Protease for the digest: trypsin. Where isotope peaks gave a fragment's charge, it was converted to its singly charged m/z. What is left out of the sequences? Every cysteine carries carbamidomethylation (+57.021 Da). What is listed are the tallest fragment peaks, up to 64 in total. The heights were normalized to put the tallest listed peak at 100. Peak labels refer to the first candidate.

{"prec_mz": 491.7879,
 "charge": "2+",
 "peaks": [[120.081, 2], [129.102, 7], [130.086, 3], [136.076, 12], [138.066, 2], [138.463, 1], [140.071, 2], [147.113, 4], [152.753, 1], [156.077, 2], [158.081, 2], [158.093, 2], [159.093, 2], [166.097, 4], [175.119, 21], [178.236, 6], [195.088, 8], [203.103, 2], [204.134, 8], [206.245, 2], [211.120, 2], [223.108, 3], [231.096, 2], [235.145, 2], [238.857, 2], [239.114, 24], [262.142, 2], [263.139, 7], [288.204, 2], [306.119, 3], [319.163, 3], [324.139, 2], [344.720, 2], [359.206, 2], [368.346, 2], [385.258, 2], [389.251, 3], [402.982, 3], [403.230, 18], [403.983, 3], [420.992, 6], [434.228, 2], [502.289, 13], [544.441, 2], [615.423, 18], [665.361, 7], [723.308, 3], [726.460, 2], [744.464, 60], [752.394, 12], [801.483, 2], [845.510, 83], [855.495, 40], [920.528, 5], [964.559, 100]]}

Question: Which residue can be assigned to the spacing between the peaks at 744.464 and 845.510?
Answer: That is a gap of 101.046, so it matches threonine (T) (residue mass 101.048).

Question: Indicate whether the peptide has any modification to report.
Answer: No modification to report.

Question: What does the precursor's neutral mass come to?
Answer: Mass (neutral) 981.561 Da, computed as (m/z − 1.00728) × 2.

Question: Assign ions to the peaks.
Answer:
175.119: y1
288.204: y2
389.251: y3
615.423: y5
744.464: y6
845.510: y7
239.114: b2
158.093: y1-NH3
211.120: a2
203.103: int(TE-CO)
231.096: int(TE)

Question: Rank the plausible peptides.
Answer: HTEILTLR [confident]

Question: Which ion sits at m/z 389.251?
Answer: m/z 389.251: y3, the last 3 residues (TLR), charge 1+.